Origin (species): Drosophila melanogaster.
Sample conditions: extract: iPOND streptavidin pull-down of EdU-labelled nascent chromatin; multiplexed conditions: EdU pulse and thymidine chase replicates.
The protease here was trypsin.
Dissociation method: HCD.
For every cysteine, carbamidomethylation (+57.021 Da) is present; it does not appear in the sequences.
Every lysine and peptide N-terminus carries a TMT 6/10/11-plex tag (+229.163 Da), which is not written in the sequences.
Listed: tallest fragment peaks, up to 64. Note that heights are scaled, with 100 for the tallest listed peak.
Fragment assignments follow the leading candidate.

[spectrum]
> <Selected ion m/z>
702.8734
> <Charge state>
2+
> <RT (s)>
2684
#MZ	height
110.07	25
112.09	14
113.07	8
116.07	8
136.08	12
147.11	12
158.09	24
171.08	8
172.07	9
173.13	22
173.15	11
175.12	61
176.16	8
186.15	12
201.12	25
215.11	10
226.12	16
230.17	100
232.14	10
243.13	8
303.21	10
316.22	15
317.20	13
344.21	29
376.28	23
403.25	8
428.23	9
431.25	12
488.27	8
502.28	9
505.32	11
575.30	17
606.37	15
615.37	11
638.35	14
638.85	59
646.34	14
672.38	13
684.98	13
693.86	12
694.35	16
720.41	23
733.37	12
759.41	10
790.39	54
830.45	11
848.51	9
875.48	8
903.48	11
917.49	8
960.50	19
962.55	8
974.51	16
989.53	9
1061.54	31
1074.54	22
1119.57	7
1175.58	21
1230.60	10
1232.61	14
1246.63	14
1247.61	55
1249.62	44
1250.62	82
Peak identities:
- 175.12: y1
- 232.14: y2
- 502.28: y5
- 672.38: y7
- 759.41: y8
- 830.45: y9
- 917.49: y10
- 974.51: y11
- 1061.54: y12
- 344.21: b1
- 431.25: b2
- 488.27: b3
- 575.30: b4
- 646.34: b5
- 733.37: b6
- 790.39: b7
- 903.48: b8
- 960.50: b9
- 1074.54: b10
- 158.09: y1-NH3
- 215.11: y2-NH3
- 428.23: y4-NH3
- 316.22: a1
- 403.25: a2
- 875.48: a8
- 112.09: imm(R-NH3)
- 230.17: whole tag
Candidate sequences:
#1 NSGSASGIGNVGR, 0.99
Mods: only the fixed ones | Elemental formula: C53[13C]4H98N19[15N]O21 | Mass error: +0.2 ppm | Protein match: Transcription factor Dp (Dp, Q24318) | Organism: Drosophila melanogaster